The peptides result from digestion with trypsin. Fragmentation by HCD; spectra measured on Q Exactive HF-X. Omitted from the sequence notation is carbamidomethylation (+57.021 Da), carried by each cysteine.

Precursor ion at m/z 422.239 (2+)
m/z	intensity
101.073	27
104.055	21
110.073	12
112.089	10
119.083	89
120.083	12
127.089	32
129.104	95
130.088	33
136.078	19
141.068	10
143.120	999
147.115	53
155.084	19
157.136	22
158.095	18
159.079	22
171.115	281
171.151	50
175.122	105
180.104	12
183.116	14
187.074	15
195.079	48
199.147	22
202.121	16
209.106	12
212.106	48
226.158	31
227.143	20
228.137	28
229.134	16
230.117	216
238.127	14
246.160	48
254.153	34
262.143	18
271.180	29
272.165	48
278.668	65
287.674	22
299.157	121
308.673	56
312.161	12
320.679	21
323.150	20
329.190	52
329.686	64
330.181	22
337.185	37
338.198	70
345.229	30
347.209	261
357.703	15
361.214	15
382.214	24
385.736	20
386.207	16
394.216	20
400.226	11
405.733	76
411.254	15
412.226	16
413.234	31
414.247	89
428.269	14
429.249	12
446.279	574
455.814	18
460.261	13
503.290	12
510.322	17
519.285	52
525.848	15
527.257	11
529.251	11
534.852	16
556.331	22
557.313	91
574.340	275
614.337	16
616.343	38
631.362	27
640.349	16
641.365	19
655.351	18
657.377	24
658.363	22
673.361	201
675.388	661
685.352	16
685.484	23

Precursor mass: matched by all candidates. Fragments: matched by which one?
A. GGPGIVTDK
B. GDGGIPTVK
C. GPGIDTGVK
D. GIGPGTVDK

Chosen: D (GIGPGTVDK). Totals of matched b and y ions: 4 for A, 1 for B, 4 for C and 10 for D.

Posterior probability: 0.99
Explained peaks:
- y1-H2O+, 129.104
- y1-NH3+, 130.088
- a2+, 143.120
- y1+, 147.115
- b2+, 171.115
- GPG internal, 212.106
- b3+, 228.137
- y2+, 262.143
- y6++, 308.673
- y7++, 337.185
- y3+, 361.214
- b5+, 382.214
- precursor-H2O++, 413.234
- y5+, 519.285
- y6+, 616.343
- y7-H2O+, 655.351
- y7+, 673.361